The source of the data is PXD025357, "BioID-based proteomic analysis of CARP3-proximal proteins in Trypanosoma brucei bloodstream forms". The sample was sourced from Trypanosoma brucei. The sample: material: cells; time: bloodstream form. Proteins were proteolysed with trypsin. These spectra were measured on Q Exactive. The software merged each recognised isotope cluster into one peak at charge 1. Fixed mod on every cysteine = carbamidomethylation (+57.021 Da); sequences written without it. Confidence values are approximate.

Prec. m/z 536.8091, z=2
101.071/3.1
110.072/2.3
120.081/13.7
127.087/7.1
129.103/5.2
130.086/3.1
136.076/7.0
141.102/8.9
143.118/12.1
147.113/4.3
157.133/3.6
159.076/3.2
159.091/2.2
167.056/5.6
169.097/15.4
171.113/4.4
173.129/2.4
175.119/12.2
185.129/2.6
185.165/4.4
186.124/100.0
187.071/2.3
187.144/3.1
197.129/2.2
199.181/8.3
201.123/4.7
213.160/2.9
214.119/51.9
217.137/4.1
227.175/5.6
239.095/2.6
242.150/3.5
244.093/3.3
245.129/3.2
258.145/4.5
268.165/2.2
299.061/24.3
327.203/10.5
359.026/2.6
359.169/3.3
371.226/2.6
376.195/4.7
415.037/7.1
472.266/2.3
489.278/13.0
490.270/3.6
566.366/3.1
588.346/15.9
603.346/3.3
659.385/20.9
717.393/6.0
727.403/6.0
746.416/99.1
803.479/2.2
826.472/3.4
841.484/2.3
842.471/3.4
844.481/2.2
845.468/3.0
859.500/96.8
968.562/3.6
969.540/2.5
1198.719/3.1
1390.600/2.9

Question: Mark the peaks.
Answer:
ion	m/z
a2	186.124
y7	746.416
y8	859.500
b2	214.119
y6	659.385
y5	588.346
y4	489.278
y1	175.119
internal AV-CO	143.118
b3	327.203
internal IS	201.123
y3	376.195
internal SAV	258.145
internal AV	171.113
internal VI-CO	185.165
y8-NH3	842.471
y3-NH3	359.169
internal SA	159.076
internal VI	213.160
internal VISA	371.226
internal IS-CO	173.129
y8-H2O	841.484

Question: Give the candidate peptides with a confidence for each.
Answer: NVISAVLNSR
Certainty: 0.99